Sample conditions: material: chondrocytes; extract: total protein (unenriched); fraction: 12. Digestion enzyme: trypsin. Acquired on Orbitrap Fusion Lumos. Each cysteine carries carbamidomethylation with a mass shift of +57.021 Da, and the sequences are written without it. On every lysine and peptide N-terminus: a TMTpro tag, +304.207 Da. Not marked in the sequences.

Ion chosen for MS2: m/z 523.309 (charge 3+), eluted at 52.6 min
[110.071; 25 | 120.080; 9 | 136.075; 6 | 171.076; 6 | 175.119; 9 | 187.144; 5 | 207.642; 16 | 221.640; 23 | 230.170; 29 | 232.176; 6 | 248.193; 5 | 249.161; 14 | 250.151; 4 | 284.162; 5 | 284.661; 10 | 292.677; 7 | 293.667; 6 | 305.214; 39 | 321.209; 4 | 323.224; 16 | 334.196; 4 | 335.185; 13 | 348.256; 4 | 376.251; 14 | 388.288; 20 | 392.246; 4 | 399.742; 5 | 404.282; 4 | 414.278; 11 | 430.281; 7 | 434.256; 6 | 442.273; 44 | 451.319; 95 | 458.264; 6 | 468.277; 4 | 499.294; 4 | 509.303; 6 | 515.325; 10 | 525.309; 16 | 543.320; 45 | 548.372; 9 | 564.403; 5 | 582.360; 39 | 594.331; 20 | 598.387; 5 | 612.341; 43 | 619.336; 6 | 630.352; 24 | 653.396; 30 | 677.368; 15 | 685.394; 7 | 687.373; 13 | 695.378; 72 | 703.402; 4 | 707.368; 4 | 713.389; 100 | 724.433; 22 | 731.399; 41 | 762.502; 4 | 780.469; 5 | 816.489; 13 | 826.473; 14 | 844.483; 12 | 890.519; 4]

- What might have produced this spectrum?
  HTSTLAAMK (0.99)

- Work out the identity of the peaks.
  110.071 imm H | 221.640 b1++ | 305.214 whole tag | 414.278 a1 | 442.273 b1 | 451.319 y1 | 458.264 b6++ | 515.325 a2 | 525.309 b2-H2O | 543.320 b2 | 582.360 y2 | 612.341 b3-H2O | 630.352 b3 | 653.396 y3 | 703.402 a4 | 713.389 b4-H2O | 724.433 y4 | 731.399 b4 | 816.489 a5 | 826.473 b5-H2O | 844.483 b5

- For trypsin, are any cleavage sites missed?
  There are none.

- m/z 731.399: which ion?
  The m/z 731.399 peak is b4, meaning the first 4 residues (HTST), charge 1+.